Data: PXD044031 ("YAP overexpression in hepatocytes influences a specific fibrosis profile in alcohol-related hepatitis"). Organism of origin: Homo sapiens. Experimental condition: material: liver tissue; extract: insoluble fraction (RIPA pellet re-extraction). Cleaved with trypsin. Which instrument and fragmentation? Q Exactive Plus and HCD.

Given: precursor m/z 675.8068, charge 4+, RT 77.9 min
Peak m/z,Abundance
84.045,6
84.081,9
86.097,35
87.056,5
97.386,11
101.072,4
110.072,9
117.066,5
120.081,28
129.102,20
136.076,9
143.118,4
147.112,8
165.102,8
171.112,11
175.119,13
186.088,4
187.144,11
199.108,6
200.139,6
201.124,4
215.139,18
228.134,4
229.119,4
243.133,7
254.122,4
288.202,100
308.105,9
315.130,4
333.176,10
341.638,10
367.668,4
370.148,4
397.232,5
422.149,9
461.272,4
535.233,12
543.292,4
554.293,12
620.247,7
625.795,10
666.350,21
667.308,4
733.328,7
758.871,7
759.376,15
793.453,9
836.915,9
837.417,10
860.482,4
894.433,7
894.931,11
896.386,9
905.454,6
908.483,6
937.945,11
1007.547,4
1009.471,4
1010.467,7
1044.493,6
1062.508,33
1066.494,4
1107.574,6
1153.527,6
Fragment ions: 147.112 = y(1), 333.176 = y(3), 461.272 = y(4), 860.482 = y(8), 1007.547 = y(9), 758.871 = y(13)^2+, 836.915 = y(15)^2+, 894.433 = y(16)^2+, 937.945 = y(17)^2+, 308.105 = b(2), 422.149 = b(3), 535.233 = b(4), 129.102 = y(1)-H2O, 84.045 = immonium E-H2O, 84.081 = immonium K-NH3, 86.097 = immonium L/I, 87.056 = immonium N, 101.072 = immonium Q, 110.072 = immonium H, 120.081 = immonium F, 837.417 = y(15)^2+ iso1, 894.931 = y(16)^2+ iso1
Best candidate: FC[Carbamidomethyl]NIM[Oxidation]GSSN[Deamidated]GVDQEHFSNVVKGEK 98%
Elemental formula: C113H174N32O41S2; Mass error: +0.9 ppm; Share of listed intensity explained: 35%; Protein match: Tropomodulin-3 (TMOD3, Q9NYL9); Stretches of unproven order: F1-C2, M5-S7, G10-V11, D12-H15, S17-V20, G22-E23